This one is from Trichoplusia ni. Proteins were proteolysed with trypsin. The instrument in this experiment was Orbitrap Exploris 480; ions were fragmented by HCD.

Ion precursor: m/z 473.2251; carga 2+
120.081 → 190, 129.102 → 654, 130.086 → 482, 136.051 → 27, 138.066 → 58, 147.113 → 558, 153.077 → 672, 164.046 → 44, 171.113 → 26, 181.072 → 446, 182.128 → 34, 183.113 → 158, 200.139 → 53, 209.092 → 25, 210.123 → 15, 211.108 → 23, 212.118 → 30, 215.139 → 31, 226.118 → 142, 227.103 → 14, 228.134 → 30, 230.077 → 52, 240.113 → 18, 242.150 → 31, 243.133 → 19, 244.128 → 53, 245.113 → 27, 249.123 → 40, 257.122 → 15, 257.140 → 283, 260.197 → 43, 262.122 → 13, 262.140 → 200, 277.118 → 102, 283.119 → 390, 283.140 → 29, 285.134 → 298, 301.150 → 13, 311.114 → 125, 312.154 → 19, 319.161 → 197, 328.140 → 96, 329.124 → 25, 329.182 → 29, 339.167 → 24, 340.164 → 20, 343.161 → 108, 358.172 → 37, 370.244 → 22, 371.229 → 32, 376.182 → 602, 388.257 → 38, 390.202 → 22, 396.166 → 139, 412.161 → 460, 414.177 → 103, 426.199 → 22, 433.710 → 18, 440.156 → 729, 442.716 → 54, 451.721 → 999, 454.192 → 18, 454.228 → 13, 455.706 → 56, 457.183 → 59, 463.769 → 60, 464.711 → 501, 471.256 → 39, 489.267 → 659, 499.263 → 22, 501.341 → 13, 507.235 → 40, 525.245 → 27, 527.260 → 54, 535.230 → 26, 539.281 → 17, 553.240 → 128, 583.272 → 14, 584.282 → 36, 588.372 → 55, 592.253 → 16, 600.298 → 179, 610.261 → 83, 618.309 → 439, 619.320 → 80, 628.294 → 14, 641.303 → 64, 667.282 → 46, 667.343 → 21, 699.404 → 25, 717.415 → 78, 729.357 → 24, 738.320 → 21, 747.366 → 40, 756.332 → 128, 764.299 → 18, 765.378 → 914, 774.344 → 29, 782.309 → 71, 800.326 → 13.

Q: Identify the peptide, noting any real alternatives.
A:
1. [Carbamyl]-HFELGGDK, probable

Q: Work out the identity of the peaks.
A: y7 at 765.38; a1 at 153.08; y5 at 489.27; y1-H2O at 129.10; y4 at 376.18; y1 at 147.11; p-NH3++ at 464.71; y1-NH3 at 130.09; b1 at 181.07; y6 at 618.31; y2 at 262.14; y3 at 319.16; immonium F at 120.08; y6-H2O at 600.30; int(LGGD) at 343.16; int(FE) at 277.12; b2 at 328.14; b3 at 457.18; y2-H2O at 244.13; int(GGD) at 230.08; y7-H2O at 747.37; int(FE-CO) at 249.12; y5-H2O at 471.26; y4-H2O at 358.17; int(EL-CO) at 215.14; int(LGG) at 228.13; y2-NH3 at 245.11; int(LG) at 171.11; int(FEL) at 390.20; int(EL) at 243.13; y3-H2O at 301.15